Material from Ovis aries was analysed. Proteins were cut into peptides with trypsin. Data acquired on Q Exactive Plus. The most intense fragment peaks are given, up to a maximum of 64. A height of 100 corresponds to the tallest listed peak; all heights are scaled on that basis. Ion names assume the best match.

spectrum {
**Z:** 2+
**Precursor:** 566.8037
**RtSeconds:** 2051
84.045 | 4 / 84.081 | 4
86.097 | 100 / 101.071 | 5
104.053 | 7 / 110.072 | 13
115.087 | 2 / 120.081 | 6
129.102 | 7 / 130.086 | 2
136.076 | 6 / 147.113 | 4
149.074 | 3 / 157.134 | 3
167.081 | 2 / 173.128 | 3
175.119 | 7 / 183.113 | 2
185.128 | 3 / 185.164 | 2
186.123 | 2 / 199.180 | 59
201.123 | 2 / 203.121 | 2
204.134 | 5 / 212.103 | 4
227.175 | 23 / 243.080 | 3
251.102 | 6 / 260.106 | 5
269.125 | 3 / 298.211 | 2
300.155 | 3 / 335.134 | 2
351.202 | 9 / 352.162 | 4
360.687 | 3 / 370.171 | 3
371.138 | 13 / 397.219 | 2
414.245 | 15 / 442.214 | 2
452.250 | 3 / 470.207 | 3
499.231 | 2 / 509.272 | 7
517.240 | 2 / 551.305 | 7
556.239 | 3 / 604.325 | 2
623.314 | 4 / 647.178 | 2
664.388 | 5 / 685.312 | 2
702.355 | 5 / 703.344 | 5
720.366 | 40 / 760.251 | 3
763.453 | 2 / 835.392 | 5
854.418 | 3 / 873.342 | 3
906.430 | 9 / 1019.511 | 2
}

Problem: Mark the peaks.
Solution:
147.11 y1 +K
204.13 y2 +G
351.20 y3 +F
452.25 y4 +T
509.27 y5 +G
623.31 y6 +N
720.37 y7 +P
360.69 y7++
835.39 y8 +D
906.43 y9 +A
1019.51 y10 +L
227.18 b2 +LL
298.21 b3 +A
129.10 y1-H2O
130.09 y1-NH3
186.12 y2-H2O
702.36 y7-H2O
703.34 y7-NH3
199.18 a2
157.13 int LA-CO
185.13 int LA
212.10 int PN
269.13 int PNG
300.16 int LAD
370.17 int PNGT
517.24 int PNGTF
84.08 imm K-NH3
86.10 imm L/I
120.08 imm F

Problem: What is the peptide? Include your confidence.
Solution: LLADPNGTFGK (almost certain, 99%)

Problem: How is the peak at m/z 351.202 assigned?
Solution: It is y3 at m/z 351.202: the last 3 residues (FGK), charge 1+.

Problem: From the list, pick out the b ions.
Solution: b2 and b3.

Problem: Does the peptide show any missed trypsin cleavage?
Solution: No missed sites.

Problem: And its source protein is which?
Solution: Peroxiredoxin 5 (PRDX5, A0AC11B9Q9), residues 154 to 164; it is shared, with other genes numbering 1.